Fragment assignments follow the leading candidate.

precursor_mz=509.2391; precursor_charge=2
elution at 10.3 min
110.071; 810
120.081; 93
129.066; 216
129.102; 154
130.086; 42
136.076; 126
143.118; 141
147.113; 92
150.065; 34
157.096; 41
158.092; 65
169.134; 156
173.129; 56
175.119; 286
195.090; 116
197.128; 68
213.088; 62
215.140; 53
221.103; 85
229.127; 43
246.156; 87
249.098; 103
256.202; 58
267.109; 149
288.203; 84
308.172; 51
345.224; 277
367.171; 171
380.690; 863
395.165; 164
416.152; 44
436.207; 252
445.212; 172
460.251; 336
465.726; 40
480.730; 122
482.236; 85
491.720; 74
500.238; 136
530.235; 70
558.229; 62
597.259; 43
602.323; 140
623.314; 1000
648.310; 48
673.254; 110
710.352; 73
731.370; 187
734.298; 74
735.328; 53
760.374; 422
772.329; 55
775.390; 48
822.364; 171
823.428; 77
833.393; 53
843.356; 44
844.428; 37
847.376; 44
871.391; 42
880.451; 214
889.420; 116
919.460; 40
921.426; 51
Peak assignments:
m/z 623.314: y5
m/z 380.690: y6^2
m/z 110.071: immonium H
m/z 760.374: y6
m/z 460.251: y4
m/z 175.119: y1
m/z 345.224: y3
m/z 436.207: y7-18^2
m/z 129.066: b2
m/z 445.212: y7^2
m/z 367.171: a4
m/z 395.165: b4
m/z 267.109: int(EH)
m/z 500.238: prec-18^2
m/z 136.076: immonium Y
m/z 480.730: y8^2
m/z 889.420: y7
m/z 673.254: b6
m/z 249.098: int(EH-18)
m/z 246.156: y2
m/z 530.235: a5
m/z 158.092: y1-17
m/z 558.229: b5
m/z 772.329: b7
m/z 843.356: b8
m/z 229.127: y2-17
Proposed sequence: GAEHYDVAR
Posterior probability: 99%
Other contenders: none
Modifications: none | Elemental formula: C43H64N14O15 | Calculated monoisotopic mass: 1016.4676 Da | Share of listed intensity explained: 67% | Backbone bonds with an ion: 8 of 8 | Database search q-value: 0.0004 | Measured neutral mass: 1016.464 Da | Cleavage: one end was not made by the enzyme

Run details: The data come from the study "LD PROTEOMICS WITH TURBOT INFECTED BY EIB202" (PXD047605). Taxonomy: Scophthalmus maximus. Conditions of this sample: material: liver lipid droplets; time: 48 hours post-injection; treatment: PBS injection (control). For digestion, trypsin was used. Acquisition: HCD on Q Exactive HF.